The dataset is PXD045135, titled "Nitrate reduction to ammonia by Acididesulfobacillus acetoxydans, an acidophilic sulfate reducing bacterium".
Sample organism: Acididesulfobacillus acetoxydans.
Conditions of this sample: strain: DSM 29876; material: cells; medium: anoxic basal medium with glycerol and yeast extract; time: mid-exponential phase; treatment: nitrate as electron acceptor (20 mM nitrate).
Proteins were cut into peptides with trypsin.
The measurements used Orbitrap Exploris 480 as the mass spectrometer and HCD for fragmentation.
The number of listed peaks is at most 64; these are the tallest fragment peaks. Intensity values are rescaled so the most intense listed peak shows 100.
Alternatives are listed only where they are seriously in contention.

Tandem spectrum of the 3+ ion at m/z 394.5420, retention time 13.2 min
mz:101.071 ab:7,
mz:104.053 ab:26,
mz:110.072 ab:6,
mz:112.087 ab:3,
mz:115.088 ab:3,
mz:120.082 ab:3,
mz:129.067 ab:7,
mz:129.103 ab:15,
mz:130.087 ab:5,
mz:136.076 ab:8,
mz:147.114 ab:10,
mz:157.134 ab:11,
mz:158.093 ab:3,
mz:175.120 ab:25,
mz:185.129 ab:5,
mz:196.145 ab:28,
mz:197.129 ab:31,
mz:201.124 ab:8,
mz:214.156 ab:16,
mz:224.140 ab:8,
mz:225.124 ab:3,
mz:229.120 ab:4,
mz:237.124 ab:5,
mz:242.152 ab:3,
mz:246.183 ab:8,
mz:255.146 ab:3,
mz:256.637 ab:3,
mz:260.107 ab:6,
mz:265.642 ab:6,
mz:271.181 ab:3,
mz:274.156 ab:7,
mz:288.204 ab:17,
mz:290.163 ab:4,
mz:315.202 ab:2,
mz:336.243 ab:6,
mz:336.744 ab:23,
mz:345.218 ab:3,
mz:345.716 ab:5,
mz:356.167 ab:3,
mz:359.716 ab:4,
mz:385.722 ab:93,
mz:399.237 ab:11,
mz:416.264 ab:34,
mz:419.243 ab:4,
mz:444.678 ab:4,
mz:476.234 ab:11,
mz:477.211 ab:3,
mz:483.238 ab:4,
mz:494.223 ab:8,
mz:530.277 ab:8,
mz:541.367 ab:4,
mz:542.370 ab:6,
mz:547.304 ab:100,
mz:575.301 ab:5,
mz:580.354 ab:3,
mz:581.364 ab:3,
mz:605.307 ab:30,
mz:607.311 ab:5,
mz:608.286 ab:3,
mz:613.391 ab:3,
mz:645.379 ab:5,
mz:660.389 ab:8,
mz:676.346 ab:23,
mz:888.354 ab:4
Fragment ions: 129.103 = y1-H2O, 130.087 = y1-NH3, 136.076 = imm(Y), 147.114 = y1, 246.183 = y2, 476.234 = y4, 494.223 = b4, 575.301 = y5, 607.311 = b5
Best hit: SDKYLVDDVK
Confidence in the match: good
Alternatives: nothing close
Modifications: none
Calculated mass: 1180.5976 Da
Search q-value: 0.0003
Neutral mass: 1180.604 Da
Order taken from the database: S1-Y4
Apparently also in the isolation window: LAGEFPR (2+, m/z 395.22): 175.120 = y1, 185.129 = b2, 242.152 = b3, 419.243 = y3, 605.307 = y5, 676.346 = y6